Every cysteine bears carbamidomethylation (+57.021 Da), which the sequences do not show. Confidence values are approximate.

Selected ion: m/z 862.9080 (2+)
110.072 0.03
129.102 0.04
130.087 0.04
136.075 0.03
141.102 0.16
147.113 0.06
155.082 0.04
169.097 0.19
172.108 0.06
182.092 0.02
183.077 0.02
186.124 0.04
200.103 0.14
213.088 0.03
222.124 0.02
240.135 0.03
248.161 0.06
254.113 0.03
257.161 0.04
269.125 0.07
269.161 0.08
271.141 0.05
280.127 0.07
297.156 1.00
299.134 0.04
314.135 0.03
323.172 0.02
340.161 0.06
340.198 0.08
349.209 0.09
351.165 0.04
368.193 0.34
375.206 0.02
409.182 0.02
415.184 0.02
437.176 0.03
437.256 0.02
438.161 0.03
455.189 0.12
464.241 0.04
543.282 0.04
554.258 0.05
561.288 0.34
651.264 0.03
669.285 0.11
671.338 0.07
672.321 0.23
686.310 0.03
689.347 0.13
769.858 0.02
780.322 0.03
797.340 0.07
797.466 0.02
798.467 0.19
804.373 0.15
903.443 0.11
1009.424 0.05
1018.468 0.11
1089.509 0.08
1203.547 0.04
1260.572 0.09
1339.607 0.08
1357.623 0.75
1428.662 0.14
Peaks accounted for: b3 (297.156) | y13 (1357.623) | b4 (368.193) | y5 (561.288) | y6-NH3 (672.321) | b2 (169.097) | a2 (141.102) | y7 (804.373) | y14 (1428.662) | AQ internal (200.103) | y6 (689.347) | PGNAD internal (455.189) | y8 (903.443) | y9 (1018.468) | y12 (1260.572) | y3 (349.209) | a4 (340.198) | y10 (1089.509) | y13-H2O (1339.607) | a3 (269.161) | PGN internal (269.125) | y6-H2O (671.338) | b3-NH3 (280.127) | AQ-CO internal (172.108) | y2 (248.161) | y1 (147.113) | APGN internal (340.161) | PGNADV internal (554.258) | AQA internal (271.141) | y1-H2O (129.102) | PG internal (155.082) | y4 (464.241) | b4-NH3 (351.165) | y5-H2O (543.282) | y11 (1203.547) | y1-NH3 (130.087) | PDT internal (314.135) | PD internal (213.088) | PDTT internal (415.184) | y15-H2O++ (769.858)
Hits: {"PAQAPGNADVDQPDTTK": "very strong, 99%"}
Mass error: +0.1 ppm | Bonds covered: 15 of 16 | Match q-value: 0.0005 | Protein match: Protein DEK (LOC118277058, A0A9R0DFS1) | Protein's organism: Spodoptera frugiperda

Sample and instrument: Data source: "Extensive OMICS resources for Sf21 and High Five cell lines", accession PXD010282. Organisms in this study: Spodoptera frugiperda and Trichoplusia ni. Sample details: strain: Sf21; material: cells; extract: tryptic peptides, high pH reversed-phase prefractionated; method: MaxQuant Andromeda peak list, HCD FTMS. The proteins were cleaved with trypsin. Charge deconvolution was applied to those fragments whose charge was readable.